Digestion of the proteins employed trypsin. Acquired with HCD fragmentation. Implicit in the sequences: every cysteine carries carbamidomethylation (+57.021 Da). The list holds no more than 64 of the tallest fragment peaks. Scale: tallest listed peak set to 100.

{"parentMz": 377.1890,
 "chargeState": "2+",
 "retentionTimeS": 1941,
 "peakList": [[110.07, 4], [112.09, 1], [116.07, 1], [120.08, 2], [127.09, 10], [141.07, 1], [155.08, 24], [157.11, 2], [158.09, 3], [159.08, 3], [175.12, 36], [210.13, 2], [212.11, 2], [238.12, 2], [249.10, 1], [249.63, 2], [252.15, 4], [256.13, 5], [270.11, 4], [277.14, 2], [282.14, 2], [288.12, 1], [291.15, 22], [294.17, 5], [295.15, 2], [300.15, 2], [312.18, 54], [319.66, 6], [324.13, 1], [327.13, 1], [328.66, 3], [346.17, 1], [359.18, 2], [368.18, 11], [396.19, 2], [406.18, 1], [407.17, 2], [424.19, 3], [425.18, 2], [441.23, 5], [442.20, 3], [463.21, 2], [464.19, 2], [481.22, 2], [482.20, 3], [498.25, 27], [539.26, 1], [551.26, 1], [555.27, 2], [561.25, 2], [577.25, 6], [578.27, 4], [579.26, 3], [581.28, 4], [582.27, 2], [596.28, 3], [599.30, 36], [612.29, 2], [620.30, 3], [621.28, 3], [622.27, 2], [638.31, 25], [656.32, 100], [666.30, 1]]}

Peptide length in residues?
A total of 7 residues.

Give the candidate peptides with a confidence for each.
PGTGEHR
Conf.: 99%

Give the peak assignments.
[(110.07, "imm. H"), (112.09, "imm. R-17"), (127.09, "a2"), (141.07, "int GT-18"), (155.08, "b2"), (157.11, "y1-18"), (158.09, "y1-17"), (159.08, "int GT"), (175.12, "y1"), (238.12, "b3-18"), (249.63, "y4(2+)"), (256.13, "b3"), (270.11, "int TGE-18"), (288.12, "int TGE"), (291.15, "y5-18(2+)"), (294.17, "y2-18"), (300.15, "y5(2+)"), (312.18, "y2"), (319.66, "y6-18(2+)"), (324.13, "int GEH"), (328.66, "y6(2+)"), (368.18, "p-18(2+)"), (424.19, "b5-18"), (425.18, "int TGEH"), (441.23, "y3"), (442.20, "b5"), (481.22, "y4-17"), (498.25, "y4"), (551.26, "a6"), (561.25, "b6-18"), (579.26, "b6"), (581.28, "y5-18"), (582.27, "y5-17"), (599.30, "y5"), (638.31, "y6-18"), (656.32, "y6")]

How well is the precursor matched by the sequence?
+9.1 ppm, based on a calculated m/z of 377.1856.

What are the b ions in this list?
b2, b3, b5 and b6.